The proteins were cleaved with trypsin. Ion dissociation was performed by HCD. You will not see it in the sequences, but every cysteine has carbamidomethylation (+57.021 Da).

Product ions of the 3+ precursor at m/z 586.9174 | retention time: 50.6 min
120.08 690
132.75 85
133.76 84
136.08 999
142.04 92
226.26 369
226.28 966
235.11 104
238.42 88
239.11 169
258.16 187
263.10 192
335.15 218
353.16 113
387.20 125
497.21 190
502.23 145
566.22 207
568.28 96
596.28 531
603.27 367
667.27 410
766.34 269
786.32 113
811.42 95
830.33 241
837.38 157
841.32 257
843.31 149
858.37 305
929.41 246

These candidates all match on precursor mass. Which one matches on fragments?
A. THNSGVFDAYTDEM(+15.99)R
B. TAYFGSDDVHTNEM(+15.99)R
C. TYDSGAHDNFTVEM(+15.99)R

A.

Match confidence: 99%
Annotation:
- y4, 566.22
- y5, 667.27
- y6, 830.33
- b2, 239.11
- b3, 353.16
- b5, 497.21
- b6, 596.28
- b8, 858.37
- b9, 929.41
- y2-64, 258.16
- y3-64, 387.20
- y4-64, 502.23
- y5-64, 603.27
- y6-64, 766.34
- y7-64, 837.38
- b3-18, 335.15
- a6, 568.28
- internal-AY, 235.11
- internal-FD, 263.10
- immonium F, 120.08
- immonium Y, 136.08